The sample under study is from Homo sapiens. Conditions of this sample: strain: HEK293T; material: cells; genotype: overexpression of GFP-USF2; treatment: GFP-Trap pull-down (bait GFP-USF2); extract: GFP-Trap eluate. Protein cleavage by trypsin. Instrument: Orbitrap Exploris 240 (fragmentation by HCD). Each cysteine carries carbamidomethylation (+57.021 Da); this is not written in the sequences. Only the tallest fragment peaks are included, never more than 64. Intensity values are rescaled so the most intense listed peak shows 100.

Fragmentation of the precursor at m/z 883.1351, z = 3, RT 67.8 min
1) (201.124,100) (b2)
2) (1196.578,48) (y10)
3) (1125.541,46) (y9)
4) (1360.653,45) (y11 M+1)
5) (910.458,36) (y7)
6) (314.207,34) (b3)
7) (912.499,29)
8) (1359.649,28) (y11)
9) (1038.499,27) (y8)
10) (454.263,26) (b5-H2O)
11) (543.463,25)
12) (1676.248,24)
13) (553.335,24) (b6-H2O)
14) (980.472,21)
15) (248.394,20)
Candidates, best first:
* TVLASVFSVLSAIYASQTEQEYLK (fairly high)
Modified residues: none; Formula: C121H191N27O39; Matched intensity: 77%; Bond coverage: 7 of 23; From protein: Protein SAAL1 (SAAL1, Q96ER3); Taxon: Homo sapiens; Residues whose order the peaks leave open: T1-V2, A4-I13, T18-K24